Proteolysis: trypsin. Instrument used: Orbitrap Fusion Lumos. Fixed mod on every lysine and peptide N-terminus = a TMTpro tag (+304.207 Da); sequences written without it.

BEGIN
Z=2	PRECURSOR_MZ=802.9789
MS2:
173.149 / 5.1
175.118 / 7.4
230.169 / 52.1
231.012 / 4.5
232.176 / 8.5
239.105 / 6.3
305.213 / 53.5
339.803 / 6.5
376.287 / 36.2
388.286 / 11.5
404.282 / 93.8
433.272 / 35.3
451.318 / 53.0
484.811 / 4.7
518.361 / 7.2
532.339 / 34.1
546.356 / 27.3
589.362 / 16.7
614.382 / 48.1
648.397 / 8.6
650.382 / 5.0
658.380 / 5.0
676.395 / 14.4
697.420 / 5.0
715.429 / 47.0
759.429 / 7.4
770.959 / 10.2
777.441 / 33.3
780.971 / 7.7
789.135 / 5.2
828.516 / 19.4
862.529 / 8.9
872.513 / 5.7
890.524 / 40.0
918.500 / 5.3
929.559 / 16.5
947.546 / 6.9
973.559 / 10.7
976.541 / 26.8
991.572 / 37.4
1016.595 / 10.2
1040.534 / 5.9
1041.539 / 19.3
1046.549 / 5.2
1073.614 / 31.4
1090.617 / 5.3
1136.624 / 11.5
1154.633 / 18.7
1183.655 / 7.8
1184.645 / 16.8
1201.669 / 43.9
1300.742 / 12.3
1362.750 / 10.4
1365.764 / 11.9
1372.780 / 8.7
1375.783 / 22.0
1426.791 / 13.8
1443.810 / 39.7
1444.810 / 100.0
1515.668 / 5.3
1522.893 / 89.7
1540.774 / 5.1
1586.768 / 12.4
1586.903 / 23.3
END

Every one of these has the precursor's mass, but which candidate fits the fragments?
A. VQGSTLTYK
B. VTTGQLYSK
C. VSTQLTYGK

Answer: A
Matches (b and y ions) = 16 for A, 4 for B and 4 for C.

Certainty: 0.99
Annotated peaks: 305.213 (intact tag), 376.287 (a1), 404.282 (b1), 451.318 (y1), 532.339 (b2), 589.362 (b3), 614.382 (y2), 648.397 (a4), 658.380 (b4-H2O), 676.395 (b4), 697.420 (y3-H2O), 715.429 (y3), 759.429 (b5-H2O), 777.441 (b5), 828.516 (y4), 862.529 (a6), 872.513 (b6-H2O), 890.524 (b6), 929.559 (y5), 973.559 (b7-H2O), 991.572 (b7), 1016.595 (y6), 1073.614 (y7), 1136.624 (b8-H2O), 1154.633 (b8), 1183.655 (y8-H2O), 1184.645 (y8-NH3), 1201.669 (y8)